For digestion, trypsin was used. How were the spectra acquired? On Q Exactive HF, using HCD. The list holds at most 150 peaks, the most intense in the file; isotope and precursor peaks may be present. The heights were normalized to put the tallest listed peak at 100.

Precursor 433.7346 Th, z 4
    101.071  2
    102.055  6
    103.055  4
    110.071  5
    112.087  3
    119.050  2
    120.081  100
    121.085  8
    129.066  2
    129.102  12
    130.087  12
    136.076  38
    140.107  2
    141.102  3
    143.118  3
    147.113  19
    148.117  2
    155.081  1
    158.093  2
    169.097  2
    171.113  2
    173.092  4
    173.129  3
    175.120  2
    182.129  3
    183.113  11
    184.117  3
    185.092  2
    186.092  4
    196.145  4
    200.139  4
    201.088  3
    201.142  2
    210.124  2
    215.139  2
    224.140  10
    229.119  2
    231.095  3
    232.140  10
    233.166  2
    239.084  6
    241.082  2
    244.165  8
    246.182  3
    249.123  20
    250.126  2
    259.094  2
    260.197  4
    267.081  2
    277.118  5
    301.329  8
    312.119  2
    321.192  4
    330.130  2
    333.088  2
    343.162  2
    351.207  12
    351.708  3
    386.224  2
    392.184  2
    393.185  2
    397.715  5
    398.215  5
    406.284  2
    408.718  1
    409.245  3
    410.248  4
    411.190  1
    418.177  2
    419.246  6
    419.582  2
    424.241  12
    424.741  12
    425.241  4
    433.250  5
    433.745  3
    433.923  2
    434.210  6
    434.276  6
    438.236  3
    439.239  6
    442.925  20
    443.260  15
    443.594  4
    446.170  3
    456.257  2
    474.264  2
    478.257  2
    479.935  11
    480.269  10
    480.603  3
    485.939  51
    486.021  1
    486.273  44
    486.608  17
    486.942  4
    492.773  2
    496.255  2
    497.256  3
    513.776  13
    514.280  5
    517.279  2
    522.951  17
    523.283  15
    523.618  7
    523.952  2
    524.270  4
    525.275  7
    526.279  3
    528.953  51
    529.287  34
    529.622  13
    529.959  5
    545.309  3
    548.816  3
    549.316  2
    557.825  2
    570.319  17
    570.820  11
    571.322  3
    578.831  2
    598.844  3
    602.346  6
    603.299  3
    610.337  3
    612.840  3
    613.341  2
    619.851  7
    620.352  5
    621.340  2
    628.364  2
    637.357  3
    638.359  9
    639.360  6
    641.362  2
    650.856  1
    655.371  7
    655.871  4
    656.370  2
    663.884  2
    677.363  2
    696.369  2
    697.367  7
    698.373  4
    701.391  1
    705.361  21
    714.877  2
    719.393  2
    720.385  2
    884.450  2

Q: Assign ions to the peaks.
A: 175.120 y1 +R | 232.140 y2 +G | 474.264 y4 +LE | 545.309 y5 +A | 351.207 y6^2+ +R | 408.718 y7^2+ +D | 578.831 y10^2+ +IAR | 386.224 y10^3+ | 628.364 y11^2+ +V | 419.246 y11^3+ | 663.884 y12^2+ +A | 442.925 y12^3+ | 485.939 y13^3+ +E | 528.953 y14^3+ +E | 277.118 b2 +FE | 158.093 y1-NH3 | 456.257 y4-H2O | 478.257 y8-NH3^2+ | 513.776 y9-NH3^2+ | 570.319 y10-NH3^2+ | 619.851 y11-NH3^2+ | 655.371 y12-NH3^2+ | 719.393 y13-H2O^2+ | 677.363 b12-H2O^2+ | 249.123 a2 | 143.118 int(AV-CO) | 171.113 int(AV) | 173.092 int(EA-CO) | 201.088 int(EA) | 241.082 int(EE-H2O) | 259.094 int(EE) | 312.119 int(EEA-H2O) | 330.130 int(EEA) | 102.055 immonium E | 112.087 immonium R-NH3 | 120.081 immonium F | 121.085 immonium F M+1 | 250.126 a2 M+1 | 351.708 y6^2+ M+1 | 419.582 y11^3+ M+1 | 443.260 y12^3+ M+1 | 443.594 y12^3+ M+2 | 486.273 y13^3+ M+1 | 486.608 y13^3+ M+2 | 486.942 y13^3+ M+3 | 514.280 y9-NH3^2+ M+1 | 529.287 y14^3+ M+1 | 529.622 y14^3+ M+2 | 529.959 y14^3+ M+3 | 570.820 y10-NH3^2+ M+1 | 571.322 y10-NH3^2+ M+2 | 620.352 y11-NH3^2+ M+1 | 655.871 y12-NH3^2+ M+1 | 656.370 y12-NH3^2+ M+2

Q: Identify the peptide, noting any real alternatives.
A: FEEAVIARDRALEGR
ID confidence: firm
Other possibilities: none

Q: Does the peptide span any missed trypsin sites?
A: Uncut after R8 and R10; total 2.

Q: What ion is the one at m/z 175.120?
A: It is y1 at m/z 175.120: the last residue (R), charge 1+.

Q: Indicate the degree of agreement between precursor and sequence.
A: Using the theoretical m/z of 433.7339, one obtains an error of +1.7 ppm.